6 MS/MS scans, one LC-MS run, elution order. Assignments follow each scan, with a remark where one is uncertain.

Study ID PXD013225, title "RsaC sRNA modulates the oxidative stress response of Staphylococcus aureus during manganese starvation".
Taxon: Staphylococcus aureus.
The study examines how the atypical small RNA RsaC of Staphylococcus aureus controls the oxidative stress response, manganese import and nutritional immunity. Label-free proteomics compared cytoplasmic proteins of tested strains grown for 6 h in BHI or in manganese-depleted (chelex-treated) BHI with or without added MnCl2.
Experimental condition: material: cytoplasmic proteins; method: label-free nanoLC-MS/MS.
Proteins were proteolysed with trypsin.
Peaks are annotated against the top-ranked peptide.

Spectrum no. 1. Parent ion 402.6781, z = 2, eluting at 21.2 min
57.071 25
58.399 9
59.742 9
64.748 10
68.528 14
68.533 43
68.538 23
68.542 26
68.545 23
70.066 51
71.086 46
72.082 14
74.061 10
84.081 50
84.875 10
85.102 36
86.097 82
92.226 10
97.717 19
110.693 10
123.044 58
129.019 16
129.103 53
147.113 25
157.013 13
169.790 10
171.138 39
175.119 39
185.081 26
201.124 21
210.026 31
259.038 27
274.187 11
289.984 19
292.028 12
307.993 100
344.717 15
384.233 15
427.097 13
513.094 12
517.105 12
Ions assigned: none
Peptide matches: unknown
Observed mass: 803.342 Da

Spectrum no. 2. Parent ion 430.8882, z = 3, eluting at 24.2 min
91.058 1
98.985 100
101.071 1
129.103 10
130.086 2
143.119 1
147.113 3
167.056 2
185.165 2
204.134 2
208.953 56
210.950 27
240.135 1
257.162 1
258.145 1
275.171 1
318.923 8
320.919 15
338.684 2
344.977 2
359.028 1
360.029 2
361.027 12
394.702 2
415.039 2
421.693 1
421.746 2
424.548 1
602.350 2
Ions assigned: none
Peptide matches: unassigned
Observed mass: 1289.643 Da

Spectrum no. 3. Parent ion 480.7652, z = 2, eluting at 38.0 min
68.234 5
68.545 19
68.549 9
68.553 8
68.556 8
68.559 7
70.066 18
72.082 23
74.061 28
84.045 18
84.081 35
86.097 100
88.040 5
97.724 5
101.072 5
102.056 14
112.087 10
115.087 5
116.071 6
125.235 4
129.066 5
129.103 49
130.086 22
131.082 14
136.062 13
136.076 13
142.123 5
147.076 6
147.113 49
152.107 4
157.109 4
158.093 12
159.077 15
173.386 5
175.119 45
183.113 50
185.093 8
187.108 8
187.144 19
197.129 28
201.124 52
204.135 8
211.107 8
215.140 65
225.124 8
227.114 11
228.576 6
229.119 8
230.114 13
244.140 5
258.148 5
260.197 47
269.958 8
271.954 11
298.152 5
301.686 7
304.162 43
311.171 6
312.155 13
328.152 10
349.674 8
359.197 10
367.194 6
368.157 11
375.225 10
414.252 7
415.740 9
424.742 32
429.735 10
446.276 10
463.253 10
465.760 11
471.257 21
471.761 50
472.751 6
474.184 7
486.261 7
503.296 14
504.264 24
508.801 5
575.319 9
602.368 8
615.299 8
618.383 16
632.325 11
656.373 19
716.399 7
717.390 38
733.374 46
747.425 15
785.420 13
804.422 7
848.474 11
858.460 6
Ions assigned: 175.119 [y1], 446.276 [y4], 575.319 [y5], 159.077 [b2], 230.114 [b3], 157.109 [y1-H2O], 158.093 [y1-NH3], 244.140 [y2-H2O], 785.420 [y7-NH3], 131.082 [a2], 471.761 [precursor-H2O 2+], 84.045 [immonium E-H2O], 86.097 [immonium L/I], 102.056 [immonium E], 112.087 [immonium R-NH3]
Peptide matches: {"SAARELASR": "65%"}
Observed mass: 959.516 Da

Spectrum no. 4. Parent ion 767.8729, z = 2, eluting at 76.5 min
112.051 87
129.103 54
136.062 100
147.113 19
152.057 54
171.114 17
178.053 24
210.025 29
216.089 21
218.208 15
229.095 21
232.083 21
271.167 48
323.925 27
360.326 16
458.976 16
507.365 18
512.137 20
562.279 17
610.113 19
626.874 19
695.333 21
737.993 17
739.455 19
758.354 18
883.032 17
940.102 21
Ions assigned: none
Peptide matches: unknown
Observed mass: 1533.731 Da

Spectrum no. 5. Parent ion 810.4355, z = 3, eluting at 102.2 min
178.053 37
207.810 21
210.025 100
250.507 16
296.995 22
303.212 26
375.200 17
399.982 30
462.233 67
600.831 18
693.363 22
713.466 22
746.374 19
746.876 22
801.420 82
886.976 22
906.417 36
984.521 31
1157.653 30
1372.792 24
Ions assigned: none
Peptide matches: no peptide assigned
Observed mass: 2428.285 Da

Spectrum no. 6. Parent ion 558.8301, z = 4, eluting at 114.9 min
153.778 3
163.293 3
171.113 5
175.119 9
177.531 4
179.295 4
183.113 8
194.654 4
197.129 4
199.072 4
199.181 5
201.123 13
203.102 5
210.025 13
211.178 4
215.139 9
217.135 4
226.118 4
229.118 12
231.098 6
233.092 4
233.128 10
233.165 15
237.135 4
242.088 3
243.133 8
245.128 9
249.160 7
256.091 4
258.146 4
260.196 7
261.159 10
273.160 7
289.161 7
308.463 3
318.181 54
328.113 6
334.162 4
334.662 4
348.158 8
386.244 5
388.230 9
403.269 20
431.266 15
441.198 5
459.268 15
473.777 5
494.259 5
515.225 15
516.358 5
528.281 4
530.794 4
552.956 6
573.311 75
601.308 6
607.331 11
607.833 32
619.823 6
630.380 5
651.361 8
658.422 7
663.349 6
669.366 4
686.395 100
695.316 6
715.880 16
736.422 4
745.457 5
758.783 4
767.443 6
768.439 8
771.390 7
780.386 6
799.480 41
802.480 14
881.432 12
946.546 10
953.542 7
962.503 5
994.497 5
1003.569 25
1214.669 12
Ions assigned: none
Peptide matches: no peptide assigned
Observed mass: 2231.291 Da